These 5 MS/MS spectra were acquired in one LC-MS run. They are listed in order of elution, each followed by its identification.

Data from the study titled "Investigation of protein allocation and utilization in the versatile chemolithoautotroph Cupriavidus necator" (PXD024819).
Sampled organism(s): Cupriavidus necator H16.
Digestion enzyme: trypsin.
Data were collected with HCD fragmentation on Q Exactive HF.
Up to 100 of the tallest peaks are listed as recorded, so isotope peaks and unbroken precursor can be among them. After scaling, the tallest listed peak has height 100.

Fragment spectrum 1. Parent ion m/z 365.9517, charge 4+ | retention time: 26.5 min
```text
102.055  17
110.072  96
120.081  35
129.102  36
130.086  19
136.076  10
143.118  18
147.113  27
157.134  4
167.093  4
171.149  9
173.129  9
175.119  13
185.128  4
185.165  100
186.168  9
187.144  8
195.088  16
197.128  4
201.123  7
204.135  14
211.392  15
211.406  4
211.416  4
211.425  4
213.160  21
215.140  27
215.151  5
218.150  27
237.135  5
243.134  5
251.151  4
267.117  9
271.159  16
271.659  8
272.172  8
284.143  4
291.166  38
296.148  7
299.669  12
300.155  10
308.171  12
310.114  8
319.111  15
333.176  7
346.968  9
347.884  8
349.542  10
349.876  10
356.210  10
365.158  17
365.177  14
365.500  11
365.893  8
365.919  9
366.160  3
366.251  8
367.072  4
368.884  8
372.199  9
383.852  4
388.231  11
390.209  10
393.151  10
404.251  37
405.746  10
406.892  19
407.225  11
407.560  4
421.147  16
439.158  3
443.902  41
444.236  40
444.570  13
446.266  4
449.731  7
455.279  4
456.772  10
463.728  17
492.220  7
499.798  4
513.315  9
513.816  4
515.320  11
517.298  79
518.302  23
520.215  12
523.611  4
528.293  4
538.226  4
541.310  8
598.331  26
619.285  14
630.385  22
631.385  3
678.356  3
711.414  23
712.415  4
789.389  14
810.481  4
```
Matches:
#1 LEN[Deamidated]GHVVLGHISGK (confidence 95%)
Calculated monoisotopic mass: 1459.7783 Da; Bonds covered: 11 of 13; Neutral mass: 1459.778 Da
Assigned peaks: immonium E at 102.055, immonium H at 110.072, y1-H2O at 129.102, y1-NH3 at 130.086, y1 at 147.113, y2 at 204.135, a2 at 215.140, b2 at 243.134, y5++ at 271.159, y5++ M+1 at 271.659, y3 at 291.166, y6++ at 299.669, internal-LGH at 308.171, internal-N[Deamidated]GH at 310.114, y10+++ at 349.542, y10+++ M+1 at 349.876, y7++ at 356.210, y4 at 404.251, y8++ at 405.746, y12+++ at 406.892, y12+++ M+1 at 407.225, y12+++ M+2 at 407.560, internal-EN[Deamidated]GH at 439.158, y9++ at 455.279, y5 at 541.310, y6 at 598.331, y7 at 711.414, y7 M+1 at 712.415, y8 at 810.481

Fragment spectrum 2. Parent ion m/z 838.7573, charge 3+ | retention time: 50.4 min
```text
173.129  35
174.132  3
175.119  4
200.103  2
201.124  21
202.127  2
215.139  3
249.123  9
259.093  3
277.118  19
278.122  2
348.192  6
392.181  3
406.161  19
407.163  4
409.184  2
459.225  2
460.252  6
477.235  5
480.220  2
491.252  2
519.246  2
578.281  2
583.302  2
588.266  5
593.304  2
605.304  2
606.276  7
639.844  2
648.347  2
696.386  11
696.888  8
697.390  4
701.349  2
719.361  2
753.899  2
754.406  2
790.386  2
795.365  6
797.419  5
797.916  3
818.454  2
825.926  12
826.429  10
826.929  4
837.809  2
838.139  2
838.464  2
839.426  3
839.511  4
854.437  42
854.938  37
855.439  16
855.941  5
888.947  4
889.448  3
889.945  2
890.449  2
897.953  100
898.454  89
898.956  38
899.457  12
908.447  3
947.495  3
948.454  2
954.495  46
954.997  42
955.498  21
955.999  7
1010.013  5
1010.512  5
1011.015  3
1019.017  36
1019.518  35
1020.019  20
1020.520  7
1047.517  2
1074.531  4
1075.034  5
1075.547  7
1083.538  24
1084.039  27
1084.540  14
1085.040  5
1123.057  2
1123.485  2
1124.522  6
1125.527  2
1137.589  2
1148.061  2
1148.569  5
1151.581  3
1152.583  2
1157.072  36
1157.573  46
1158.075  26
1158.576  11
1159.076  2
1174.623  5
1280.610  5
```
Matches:
#1 TVFEEISGGSDILTVGRYETPSR as its M+1 isotope (confidence 99%)
Calculated monoisotopic mass: 2512.2445 Da; Bonds covered: 14 of 22; Neutral mass: 2513.250 Da (M+1 peak)
Assigned peaks: a2 at 173.129, a2 M+1 at 174.132, y1 at 175.119, b2 at 201.124, b2 M+1 at 202.127, internal-LT at 215.139, internal-FE-CO at 249.123, internal-EE at 259.093, internal-FE at 277.118, internal-FE M+1 at 278.122, b3 at 348.192, internal-FEE at 406.161, internal-FEE M+1 at 407.163, b4-H2O at 459.225, y4 at 460.252, b4 at 477.235, internal-FEEI at 519.246, a5 at 578.281, y10++ at 583.302, b5-H2O at 588.266, b5 at 606.276, y11++ at 639.844, y12++ at 696.386, y12++ M+1 at 696.888, y12++ M+2 at 697.390, b6-H2O at 701.349, b6 at 719.361, y13++ at 753.899, y13++ M+1 at 754.406, y14++ at 797.419, y14++ M+1 at 797.916, y15++ at 825.926, y15++ M+1 at 826.429, y15++ M+2 at 826.929, y16++ at 854.437, y16++ M+1 at 854.938, y16++ M+2 at 855.439, y16++ M+3 at 855.941, y17-H2O++ at 888.947, y17-H2O++ M+1 at 889.448, y17-H2O++ M+2 at 889.945, y17-H2O++ M+3 at 890.449, y17++ at 897.953, y17++ M+1 at 898.454, y17++ M+2 at 898.956, y17++ M+3 at 899.457, y8-NH3 at 948.454, y18++ at 954.495, y18++ M+1 at 954.997, y18++ M+2 at 955.498, y18++ M+3 at 955.999, y19-H2O++ at 1010.013, y19-H2O++ M+1 at 1010.512, y19-H2O++ M+2 at 1011.015, y19++ at 1019.017, y19++ M+1 at 1019.518, y19++ M+2 at 1020.019, y19++ M+3 at 1020.520, y9-NH3 at 1047.517, y20-H2O++ at 1074.531, y20-H2O++ M+1 at 1075.034, y20++ at 1083.538, y20++ M+1 at 1084.039, y20++ M+2 at 1084.540, y20++ M+3 at 1085.040, y21-H2O++ at 1148.061, y10-NH3 at 1148.569, y21++ at 1157.072, y21++ M+1 at 1157.573, y21++ M+2 at 1158.075, y21++ M+3 at 1158.576

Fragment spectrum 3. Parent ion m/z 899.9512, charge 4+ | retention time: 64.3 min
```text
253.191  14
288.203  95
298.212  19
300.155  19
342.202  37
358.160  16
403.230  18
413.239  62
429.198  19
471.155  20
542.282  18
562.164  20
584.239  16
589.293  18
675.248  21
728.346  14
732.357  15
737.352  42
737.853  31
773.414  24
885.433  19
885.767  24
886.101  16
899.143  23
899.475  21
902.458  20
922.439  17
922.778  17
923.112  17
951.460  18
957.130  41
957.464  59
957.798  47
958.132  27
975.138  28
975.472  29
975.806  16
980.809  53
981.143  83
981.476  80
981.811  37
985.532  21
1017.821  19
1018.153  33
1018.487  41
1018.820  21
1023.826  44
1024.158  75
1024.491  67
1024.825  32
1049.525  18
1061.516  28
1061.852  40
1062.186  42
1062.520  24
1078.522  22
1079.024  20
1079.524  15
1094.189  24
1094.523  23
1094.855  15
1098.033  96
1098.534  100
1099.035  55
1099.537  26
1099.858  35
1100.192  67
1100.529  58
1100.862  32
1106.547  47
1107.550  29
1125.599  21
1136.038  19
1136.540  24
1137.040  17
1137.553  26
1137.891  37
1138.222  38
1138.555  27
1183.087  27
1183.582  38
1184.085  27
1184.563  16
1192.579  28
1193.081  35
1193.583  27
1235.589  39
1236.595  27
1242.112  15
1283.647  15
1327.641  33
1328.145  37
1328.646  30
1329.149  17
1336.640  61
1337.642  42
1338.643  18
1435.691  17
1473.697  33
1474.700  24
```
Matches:
#1 ALLDLEASQGNVLDHDFIAVHTEGFEALADDLR as its M+2 isotope (confidence 99%)
Calculated monoisotopic mass: 3593.7638 Da; Bonds covered: 20 of 32; Neutral mass: 3595.776 Da (M+2 peak)
Assigned peaks: y2 at 288.203, b3 at 298.212, internal-LAD at 300.155, internal-LLD at 342.202, internal-DLE at 358.160, y3 at 403.230, b4 at 413.239, internal-DLEA at 429.198, y5 at 589.293, y13-H2O++ at 728.346, y13++ at 737.352, y13++ M+1 at 737.853, y7 at 773.414, y24+++ at 885.433, y24+++ M+1 at 885.767, y24+++ M+2 at 886.101, y8 at 902.458, y26+++ at 957.130, y26+++ M+1 at 957.464, y26+++ M+2 at 957.798, y26+++ M+3 at 958.132, y27+++ at 980.809, y27+++ M+1 at 981.143, y27+++ M+2 at 981.476, y27+++ M+3 at 981.811, y28+++ at 1023.826, y28+++ M+1 at 1024.158, y28+++ M+2 at 1024.491, y28+++ M+3 at 1024.825, y9 at 1049.525, y29+++ at 1061.516, y29+++ M+1 at 1061.852, y29+++ M+2 at 1062.186, y29+++ M+3 at 1062.520, y19++ at 1078.522, y19++ M+1 at 1079.024, y19++ M+2 at 1079.524, y30+++ at 1099.858, y30+++ M+1 at 1100.192, y30+++ M+2 at 1100.529, y30+++ M+3 at 1100.862, y10 at 1106.547, y10 M+1 at 1107.550, y20++ at 1136.038, y20++ M+1 at 1136.540, y20++ M+2 at 1137.040, y21++ at 1192.579, y21++ M+1 at 1193.081, y21++ M+2 at 1193.583, y11 at 1235.589, y11 M+1 at 1236.595, y22++ at 1242.112, y24++ at 1327.641, y24++ M+1 at 1328.145, y24++ M+2 at 1328.646, y24++ M+3 at 1329.149, y12 at 1336.640, y12 M+1 at 1337.642, y12 M+2 at 1338.643, y13 at 1473.697, y13 M+1 at 1474.700

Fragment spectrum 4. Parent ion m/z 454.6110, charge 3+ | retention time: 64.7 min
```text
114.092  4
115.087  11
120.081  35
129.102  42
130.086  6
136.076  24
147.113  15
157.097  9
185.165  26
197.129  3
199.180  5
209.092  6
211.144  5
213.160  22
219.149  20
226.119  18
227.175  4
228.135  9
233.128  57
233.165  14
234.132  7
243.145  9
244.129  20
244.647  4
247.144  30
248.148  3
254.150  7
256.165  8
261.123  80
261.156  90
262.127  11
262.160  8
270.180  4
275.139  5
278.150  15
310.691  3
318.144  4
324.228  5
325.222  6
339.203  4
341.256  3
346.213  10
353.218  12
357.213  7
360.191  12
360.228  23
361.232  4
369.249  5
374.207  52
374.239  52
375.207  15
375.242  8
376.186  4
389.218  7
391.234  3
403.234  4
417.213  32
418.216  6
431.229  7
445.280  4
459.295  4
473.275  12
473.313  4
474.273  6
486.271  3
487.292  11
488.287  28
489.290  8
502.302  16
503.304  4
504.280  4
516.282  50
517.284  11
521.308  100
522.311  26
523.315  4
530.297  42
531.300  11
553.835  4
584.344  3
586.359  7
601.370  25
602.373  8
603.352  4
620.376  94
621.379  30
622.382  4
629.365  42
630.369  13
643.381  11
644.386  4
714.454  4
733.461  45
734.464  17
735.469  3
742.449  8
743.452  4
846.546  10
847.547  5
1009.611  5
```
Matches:
#1 VGVPYIIVFLNK (confidence 99%)
Calculated monoisotopic mass: 1360.8119 Da; Bonds covered: 10 of 11; Neutral mass: 1360.811 Da
Assigned peaks: immonium F at 120.081, a2 at 129.102, y1-NH3 at 130.086, immonium Y at 136.076, y1 at 147.113, b2 at 157.097, internal-IV-CO at 185.165, internal-VP at 197.129, internal-II-CO at 199.180, internal-IV at 213.160, internal-VF-CO at 219.149, internal-II at 227.175, internal-LN at 228.135, internal-PY-CO at 233.128, internal-PY-CO M+1 at 234.132, y2-H2O at 243.145, y2-NH3 at 244.129, internal-VF at 247.144, internal-VF M+1 at 248.148, internal-GVP at 254.150, b3 at 256.165, internal-PY at 261.123, y2 at 261.156, internal-PY M+1 at 262.127, y2 M+1 at 262.160, y5++ at 310.691, a4 at 325.222, b4 at 353.218, y3-NH3 at 357.213, internal-VPY at 360.191, internal-IVF at 360.228, internal-IVF M+1 at 361.232, internal-PYI at 374.207, y3 at 374.239, internal-PYI M+1 at 375.207, y3 M+1 at 375.242, internal-GVPY at 417.213, internal-GVPY M+1 at 418.216, internal-VPYI at 473.275, internal-IIVF at 473.313, internal-VFLN at 474.273, internal-PYII at 487.292, a5 at 488.287, a5 M+1 at 489.290, y4-NH3 at 504.280, b5 at 516.282, b5 M+1 at 517.284, y4 at 521.308, y4 M+1 at 522.311, y4 M+2 at 523.315, y9++ at 553.835, internal-PYIIV at 586.359, a6 at 601.370, a6 M+1 at 602.373, y5-NH3 at 603.352, y5 at 620.376, y5 M+1 at 621.379, y5 M+2 at 622.382, b6 at 629.365, b6 M+1 at 630.369, a7 at 714.454, y6 at 733.461, y6 M+1 at 734.464, y6 M+2 at 735.469, b7 at 742.449, b7 M+1 at 743.452, y7 at 846.546, y7 M+1 at 847.547, y8 at 1009.611

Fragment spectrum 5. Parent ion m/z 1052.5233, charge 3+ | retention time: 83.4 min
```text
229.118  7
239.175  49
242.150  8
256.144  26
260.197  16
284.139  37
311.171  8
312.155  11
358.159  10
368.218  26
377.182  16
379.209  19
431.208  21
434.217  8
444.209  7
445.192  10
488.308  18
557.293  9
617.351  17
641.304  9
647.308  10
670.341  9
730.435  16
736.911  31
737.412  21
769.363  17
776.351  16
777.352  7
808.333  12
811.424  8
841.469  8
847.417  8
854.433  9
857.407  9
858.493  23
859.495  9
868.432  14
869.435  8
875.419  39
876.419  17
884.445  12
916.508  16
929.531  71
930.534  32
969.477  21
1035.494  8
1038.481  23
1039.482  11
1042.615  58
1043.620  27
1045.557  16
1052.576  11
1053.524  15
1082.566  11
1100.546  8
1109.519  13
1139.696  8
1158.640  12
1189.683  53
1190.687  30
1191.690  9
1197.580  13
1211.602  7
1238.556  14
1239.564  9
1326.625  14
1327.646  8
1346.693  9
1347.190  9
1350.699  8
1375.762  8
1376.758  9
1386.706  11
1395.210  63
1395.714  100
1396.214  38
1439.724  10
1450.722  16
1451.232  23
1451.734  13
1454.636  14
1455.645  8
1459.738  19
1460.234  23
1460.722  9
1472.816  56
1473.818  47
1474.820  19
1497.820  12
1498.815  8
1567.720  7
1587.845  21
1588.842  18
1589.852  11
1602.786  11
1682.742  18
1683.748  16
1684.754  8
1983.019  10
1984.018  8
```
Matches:
#1 LGM[Oxidation]SLEEVYAETDIDPWFLAQIEDIIK as its M+1 isotope (confidence 99%)
Calculated monoisotopic mass: 3153.5468 Da; Bonds covered: 18 of 26; Neutral mass: 3154.548 Da (M+1 peak)
Assigned peaks: internal-EV at 229.118, internal-QI at 242.150, internal-PW-CO at 256.144, y2 at 260.197, internal-PW at 284.139, internal-EEV at 358.159, internal-PWF at 431.208, internal-TDID at 445.192, y4 at 488.308, y5 at 617.351, b6 at 647.308, y6 at 730.435, y12++ at 736.911, y12++ M+1 at 737.412, b7 at 776.351, b7 M+1 at 777.352, b8-CH4SO at 811.424, y7-NH3 at 841.469, b8-H2O at 857.407, y7 at 858.493, y7 M+1 at 859.495, b8 at 875.419, b8 M+1 at 876.419, y8 at 929.531, y8 M+1 at 930.534, b9 at 1038.481, b9 M+1 at 1039.482, y9 at 1042.615, y9 M+1 at 1043.620, b10 at 1109.519, y10 at 1189.683, y10 M+1 at 1190.687, y10 M+2 at 1191.690, b11 at 1238.556, b11 M+1 at 1239.564, y11 at 1375.762, y11 M+1 at 1376.758, b13 at 1454.636, b13 M+1 at 1455.645, y12 at 1472.816, y12 M+1 at 1473.818, y12 M+2 at 1474.820, b14 at 1567.720, y13 at 1587.845, y13 M+1 at 1588.842, y13 M+2 at 1589.852, b15 at 1682.742, b15 M+1 at 1683.748, b15 M+2 at 1684.754